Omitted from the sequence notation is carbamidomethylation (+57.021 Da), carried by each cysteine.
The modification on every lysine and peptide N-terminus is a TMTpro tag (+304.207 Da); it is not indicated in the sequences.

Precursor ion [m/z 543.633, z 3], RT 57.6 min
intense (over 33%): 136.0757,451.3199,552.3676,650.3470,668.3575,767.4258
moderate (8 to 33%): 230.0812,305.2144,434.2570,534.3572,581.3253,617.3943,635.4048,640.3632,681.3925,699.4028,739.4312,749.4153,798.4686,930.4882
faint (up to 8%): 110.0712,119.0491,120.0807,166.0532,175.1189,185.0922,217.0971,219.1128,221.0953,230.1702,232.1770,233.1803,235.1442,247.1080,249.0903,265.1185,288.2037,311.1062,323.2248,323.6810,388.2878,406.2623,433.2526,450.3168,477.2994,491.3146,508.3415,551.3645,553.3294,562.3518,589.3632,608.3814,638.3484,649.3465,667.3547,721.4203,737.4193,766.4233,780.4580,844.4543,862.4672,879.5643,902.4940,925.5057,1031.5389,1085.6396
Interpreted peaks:
451.3199: y1
552.3676: y2
699.4028: y3
862.4672: y4
434.2570: b1
581.3253: b2
668.3575: b3
767.4258: b4
930.4882: b5
534.3572: y2-H2O
635.4048: y3-CH4SO
681.3925: y3-H2O
798.4686: y4-CH4SO
844.4543: y4-H2O
1031.5389: y6-NH3
650.3470: b3-H2O
749.4153: b4-H2O
406.2623: a1
553.3294: a2
640.3632: a3
739.4312: a4
902.4940: a5
221.0953: internal-M[Oxidation]T-CO
249.0903: internal-M[Oxidation]T
311.1062: internal-YM[Oxidation]
120.0807: F immonium
136.0757: Y immonium
305.2144: whole tag
Likeliest peptide: EFSVYM[Oxidation]TK
Estimated probability: 99%
Alternatives: none
PTMs: oxidation on M6
Molecular formula: C62[13C]14H119N11[15N]4O21S
Monoisotopic mass: 1627.8777 Da
Bond coverage: 7 of 7

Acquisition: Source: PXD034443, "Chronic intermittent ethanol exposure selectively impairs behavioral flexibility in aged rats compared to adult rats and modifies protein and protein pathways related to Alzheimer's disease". Species of origin: Rattus norvegicus. Conditions of this sample: material: hippocampus; time: aged (70 weeks old at start); tmt mix: ethanol gavage and water gavage rats; fraction: 6. Protease used: trypsin. Measured on Q Exactive HF.